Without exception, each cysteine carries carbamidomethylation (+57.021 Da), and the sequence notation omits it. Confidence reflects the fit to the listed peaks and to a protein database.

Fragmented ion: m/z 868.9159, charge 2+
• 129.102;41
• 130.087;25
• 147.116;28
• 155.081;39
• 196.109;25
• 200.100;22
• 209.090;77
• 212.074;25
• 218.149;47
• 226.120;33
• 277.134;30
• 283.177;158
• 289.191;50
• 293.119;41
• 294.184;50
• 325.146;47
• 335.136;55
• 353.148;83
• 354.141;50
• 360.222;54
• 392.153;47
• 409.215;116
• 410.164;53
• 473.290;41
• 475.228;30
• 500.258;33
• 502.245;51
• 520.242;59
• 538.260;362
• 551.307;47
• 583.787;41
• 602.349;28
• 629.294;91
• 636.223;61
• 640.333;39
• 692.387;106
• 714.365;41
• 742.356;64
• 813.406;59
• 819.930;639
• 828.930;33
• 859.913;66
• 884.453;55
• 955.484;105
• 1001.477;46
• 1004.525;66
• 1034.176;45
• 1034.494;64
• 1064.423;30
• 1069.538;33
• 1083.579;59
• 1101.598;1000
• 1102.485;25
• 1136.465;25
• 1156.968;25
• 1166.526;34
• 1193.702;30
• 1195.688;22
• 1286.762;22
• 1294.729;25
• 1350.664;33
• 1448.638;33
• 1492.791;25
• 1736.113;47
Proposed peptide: [+42.0106]-M[+15.9949]SGSAGSPPYAAELAAAK, 90%
Mods: acetylation on the N-terminus and oxidation on M1
Elemental formula: C74H117N19O27S
Error: +4.9 ppm
Matched intensity: 34%
Bond coverage: 7 of 17
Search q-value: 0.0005
Peak labels:
y1-H2O+ 129.102
y1-NH3+ 130.087
y2+ 218.149
y3+ 289.191
y4+ 360.222
y11++ 551.307
y6+ 602.349
internal PPYAAE 629.294
b7+ 636.223
prec-H2O++ 859.913
y10+ 1004.525
b11+ 1064.423
y11-H2O+ 1083.579
y11+ 1101.598
b15+ 1448.638

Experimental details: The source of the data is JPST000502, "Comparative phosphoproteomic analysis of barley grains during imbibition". Sample conditions: organism: Hordeum vulgare; strain: Golden Promise; material: embryo; extract: phosphopeptide enrichment (HAMMOC, titania). Digestion was done with trypsin. Data acquired on TripleTOF 5600.